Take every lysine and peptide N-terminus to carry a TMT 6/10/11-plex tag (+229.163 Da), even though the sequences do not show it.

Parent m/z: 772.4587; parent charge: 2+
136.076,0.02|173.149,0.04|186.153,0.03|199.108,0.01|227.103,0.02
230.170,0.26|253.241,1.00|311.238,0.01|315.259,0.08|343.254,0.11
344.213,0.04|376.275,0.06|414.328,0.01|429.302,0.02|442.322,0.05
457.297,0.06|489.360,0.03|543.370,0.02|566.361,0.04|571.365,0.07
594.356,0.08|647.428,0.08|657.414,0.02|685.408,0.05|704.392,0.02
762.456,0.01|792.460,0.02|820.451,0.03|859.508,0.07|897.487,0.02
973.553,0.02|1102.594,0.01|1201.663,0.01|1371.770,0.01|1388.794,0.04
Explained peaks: cleaved tag (230.170) | a1 (315.259) | b1 (343.254) | y1 (376.275) | a2 (414.328) | b2 (442.322) | y2 (489.360) | a3 (543.370) | b3 (571.365) | y4 (647.428) | a4 (657.414) | b4 (685.408) | y5 (762.456) | y6 (859.508) | b6 (897.487) | y7 (973.553) | y8 (1102.594) | y9 (1201.663)
Match: IVENPDGTLK, 99%
Molecular formula: C63[13C]8H120N14[15N]2O21; Theoretical neutral mass: 1542.9023 Da; Mass error: +0.4 ppm; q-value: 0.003; Protein: Triple functional domain protein (TRIO, O75962); Position in protein: 2618-2627; Protein's organism: Homo sapiens; Cleavage: one end was not made by the enzyme; Stretches of unproven order: G7-T8

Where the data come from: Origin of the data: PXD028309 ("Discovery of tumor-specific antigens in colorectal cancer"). The sample was sourced from Homo sapiens. CHAPS lysis, W6/32 anti-HLA class I immunoprecipitation of MHC I peptides, TMT labeling (TMT6plex cell lines, TMT10plex tissues), C18 desalting; nanoLC C18 106-min gradient, Orbitrap Exploris 480 positive mode DDA top20. Sample conditions: material: colon tissue (tumor and matched normal adjacent tissue); clinical group: colorectal cancer patient; extract: MHC class I immunoprecipitation (W6/32); tmt channels: normal adjacent tissue (126) and tumor (127N). Proteolysis was carried out with trypsin. Source instrument: Orbitrap Exploris 480.